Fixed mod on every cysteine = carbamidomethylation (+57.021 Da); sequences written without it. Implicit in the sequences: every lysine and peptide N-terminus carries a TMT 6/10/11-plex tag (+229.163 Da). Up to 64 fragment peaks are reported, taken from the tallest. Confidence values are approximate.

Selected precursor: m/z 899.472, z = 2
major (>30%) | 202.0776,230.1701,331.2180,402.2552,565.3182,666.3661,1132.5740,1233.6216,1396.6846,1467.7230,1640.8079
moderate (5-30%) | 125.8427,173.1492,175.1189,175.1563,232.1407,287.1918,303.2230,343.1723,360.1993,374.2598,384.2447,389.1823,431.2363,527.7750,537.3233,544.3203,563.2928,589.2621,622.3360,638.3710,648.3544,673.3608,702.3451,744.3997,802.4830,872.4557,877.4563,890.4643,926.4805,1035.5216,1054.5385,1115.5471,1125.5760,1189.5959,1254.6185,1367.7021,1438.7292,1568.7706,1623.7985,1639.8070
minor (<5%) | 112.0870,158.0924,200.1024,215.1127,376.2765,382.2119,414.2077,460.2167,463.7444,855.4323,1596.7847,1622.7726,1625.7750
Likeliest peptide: TAYTPYQAEIAQGR (prob. 99%)
Modifications: only the fixed ones; Chemical formula: C77[13C]4H125N20[15N]O25; Monoisotopic mass: 1796.9260 Da; Share of listed intensity explained: 77%; Backbone bonds with an ion: 13 of 13; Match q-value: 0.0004; Measured neutral mass: 1796.929 Da; Stretches of unproven order: none
Fragment ions:
1132.57 → y10
666.37 → b4
565.32 → b3
402.26 → b2
230.17 → intact tag
331.22 → b1
1467.72 → y13
1396.68 → y12
1233.62 → y11
544.32 → y5
890.46 → precursor-H2O(2+)
1254.62 → b9
537.32 → a3
303.22 → a1
926.48 → b6
638.37 → a4
389.18 → int PYQ
175.12 → y1
1054.54 → b7
374.26 → a2
431.24 → y4
744.40 → y7
589.26 → int PYQAE
1035.52 → y9
648.35 → b4-H2O
1367.70 → b10
872.46 → y8
1125.58 → b8
360.20 → y3
232.14 → y2
673.36 → y6
343.17 → y3-NH3
1438.73 → b11
1115.55 → y10-NH3
384.24 → b2-H2O
702.35 → int PYQAEI
158.09 → y1-NH3
112.09 → R-NH3 immonium
855.43 → y8-NH3
460.22 → int PYQA
200.10 → int QA
414.21 → y4-NH3
215.11 → y2-NH3

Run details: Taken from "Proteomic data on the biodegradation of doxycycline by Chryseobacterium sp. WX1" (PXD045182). Organism(s): Chryseobacterium sp. P567. Sample conditions: strain: WX1; material: cells; time: 24 h; medium: doxycycline degradation medium. Protease used: trypsin. Instrument = Orbitrap Exploris 480; fragmentation = HCD.